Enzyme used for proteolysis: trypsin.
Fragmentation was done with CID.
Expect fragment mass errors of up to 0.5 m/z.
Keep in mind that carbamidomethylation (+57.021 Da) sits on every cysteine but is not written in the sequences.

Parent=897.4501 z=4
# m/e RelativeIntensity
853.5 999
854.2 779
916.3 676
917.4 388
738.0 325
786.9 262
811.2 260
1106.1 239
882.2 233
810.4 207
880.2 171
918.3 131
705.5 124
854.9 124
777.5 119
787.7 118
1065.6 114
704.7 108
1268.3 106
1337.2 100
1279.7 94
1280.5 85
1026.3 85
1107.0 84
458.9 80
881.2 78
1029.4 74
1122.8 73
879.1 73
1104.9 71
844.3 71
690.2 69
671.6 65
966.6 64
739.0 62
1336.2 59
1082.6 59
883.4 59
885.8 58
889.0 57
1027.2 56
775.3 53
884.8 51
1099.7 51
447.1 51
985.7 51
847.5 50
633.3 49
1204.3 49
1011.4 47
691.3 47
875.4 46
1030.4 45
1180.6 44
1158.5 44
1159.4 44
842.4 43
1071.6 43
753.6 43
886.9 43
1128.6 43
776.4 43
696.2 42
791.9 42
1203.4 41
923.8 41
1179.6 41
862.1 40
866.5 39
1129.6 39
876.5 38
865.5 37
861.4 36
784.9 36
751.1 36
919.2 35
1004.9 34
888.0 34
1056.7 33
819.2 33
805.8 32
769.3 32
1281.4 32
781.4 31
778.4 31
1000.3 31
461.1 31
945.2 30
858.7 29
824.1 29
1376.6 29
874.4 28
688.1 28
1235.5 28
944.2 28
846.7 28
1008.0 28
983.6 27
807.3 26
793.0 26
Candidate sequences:
1. HEGSVATIGVTDHAQSHLGDVVFAELPEGGTVTAGK: 98%
Formula: C155H244N44O54
Calculated monoisotopic mass: 3585.7700 Da
Precursor mass error: +0.4 ppm
Explained intensity: 39%
Backbone bonds with an ion: 7 of 35
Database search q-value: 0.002
Order not shown by the fragments: H1-T11, D12-V21, F23-A24, P27-G29, G30-K36
Peak annotations:
* 853.5 = b25+++
* 916.3 = y10
* 917.4 = y10 iso1
* 738.0 = b22+++ or y22+++
* 786.9 = b23+++ or b16-H2O++
* 1106.1 = b22++
* 810.4 = b24+++
* 777.5 = b8-H2O
* 704.7 = b21+++
* 1268.3 = y25++
* 1279.7 = b25++
* 633.3 = y7
* 778.4 = b8-H2O iso1
* 1376.6 = y14